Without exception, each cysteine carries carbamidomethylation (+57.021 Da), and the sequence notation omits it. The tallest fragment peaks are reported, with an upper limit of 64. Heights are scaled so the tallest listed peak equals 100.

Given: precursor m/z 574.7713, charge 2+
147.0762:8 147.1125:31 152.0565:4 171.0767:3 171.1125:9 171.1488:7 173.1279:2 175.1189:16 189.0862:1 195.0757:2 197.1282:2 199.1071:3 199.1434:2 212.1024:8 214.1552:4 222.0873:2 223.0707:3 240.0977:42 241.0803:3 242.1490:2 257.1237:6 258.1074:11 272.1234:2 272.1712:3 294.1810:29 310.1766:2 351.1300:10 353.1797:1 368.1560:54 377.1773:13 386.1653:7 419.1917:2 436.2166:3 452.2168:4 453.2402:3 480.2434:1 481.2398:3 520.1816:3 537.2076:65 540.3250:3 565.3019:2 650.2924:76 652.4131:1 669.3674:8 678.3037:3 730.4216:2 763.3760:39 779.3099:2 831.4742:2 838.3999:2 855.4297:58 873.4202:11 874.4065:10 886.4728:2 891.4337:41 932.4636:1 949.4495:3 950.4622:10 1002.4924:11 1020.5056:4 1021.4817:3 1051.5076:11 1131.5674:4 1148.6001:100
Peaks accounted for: y1 +R 175.1189, y3 +SD 377.1773, y4 +C 537.2076, y5 +I 650.2924, y6 +I 763.3760, y7 +Q 891.4337, b2 +EQ 258.1074, b3 +Q 386.1653, y4-NH3 520.1816, y7-H2O 873.4202, y7-NH3 874.4065, b2-H2O 240.0977, b2-NH3 241.0803, b3-H2O 368.1560, b4-H2O 481.2398, int. QI-CO 214.1552, int. QI 242.1490, int. QQ 257.1237
Peptide: EQQIICSDR
Confidence: 99%
PTMs: only the fixed ones
Calculated mass: 1147.5292 Da
Precursor mass error: -1.0 ppm
Matched intensity: 52%
Bonds covered: 6 of 8
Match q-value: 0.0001
Precursor neutral mass: 1147.528 Da

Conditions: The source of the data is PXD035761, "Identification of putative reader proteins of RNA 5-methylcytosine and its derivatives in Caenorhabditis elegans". Species sampled: Caenorhabditis elegans. RNA pulldown study to find proteins that read 5-methylcytosine (m5C) and its oxidised derivatives (hm5C, hm5Cm, f5C) in C. elegans. Biotinylated RNA baits carrying modified cytosines in single-strand, double-strand and loop contexts were incubated with whole-worm lysates from gravid adults, with beads-only and unmodified-C baits as controls, in biological triplicate. Sample conditions: material: whole worm lysate, RNA bait pulldown; time: gravid adult; medium: NGM plates with E. coli HB101. The protease here was trypsin. Mass spectrometer: Q Exactive. These are deconvoluted peaks, so an ion of higher charge, the precursor included, can appear at its 1+ m/z.